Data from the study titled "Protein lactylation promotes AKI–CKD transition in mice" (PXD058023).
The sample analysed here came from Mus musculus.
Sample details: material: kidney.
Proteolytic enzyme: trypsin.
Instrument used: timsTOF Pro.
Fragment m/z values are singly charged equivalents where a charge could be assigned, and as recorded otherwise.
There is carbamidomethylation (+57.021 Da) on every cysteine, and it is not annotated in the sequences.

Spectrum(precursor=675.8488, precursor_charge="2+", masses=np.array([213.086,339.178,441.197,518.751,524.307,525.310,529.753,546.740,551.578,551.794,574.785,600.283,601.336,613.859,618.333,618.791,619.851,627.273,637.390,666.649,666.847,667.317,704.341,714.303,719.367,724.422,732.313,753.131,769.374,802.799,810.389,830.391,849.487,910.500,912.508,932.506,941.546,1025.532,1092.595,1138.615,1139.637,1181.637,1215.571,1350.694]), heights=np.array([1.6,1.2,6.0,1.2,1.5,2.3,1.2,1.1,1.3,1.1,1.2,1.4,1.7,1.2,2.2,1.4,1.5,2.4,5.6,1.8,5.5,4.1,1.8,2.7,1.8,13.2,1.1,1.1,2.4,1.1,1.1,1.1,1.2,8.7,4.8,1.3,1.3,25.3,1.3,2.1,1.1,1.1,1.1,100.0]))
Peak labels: {"y(3)": 524.307, "y(4)": 637.390, "y(5)": 724.422, "y(6)": 910.500, "y(7)": 1025.532, "y(8)": 1138.615, "y(9)²⁺": 618.333, "b(2)": 213.086, "b(4)": 441.197, "b(5)": 627.273, "b(6)": 714.303, "prec-H2O²⁺": 666.847, "prec": 1350.694, "internal WSLK(hib)": 601.336}
Assignment: DPIDWSLK(hib)YK
Confidence: likely
Next best: DPIDWSLKYK(hib) - unlikely
Source protein: Glycine amidinotransferase, mitochondrial (Gatm, Q9D964)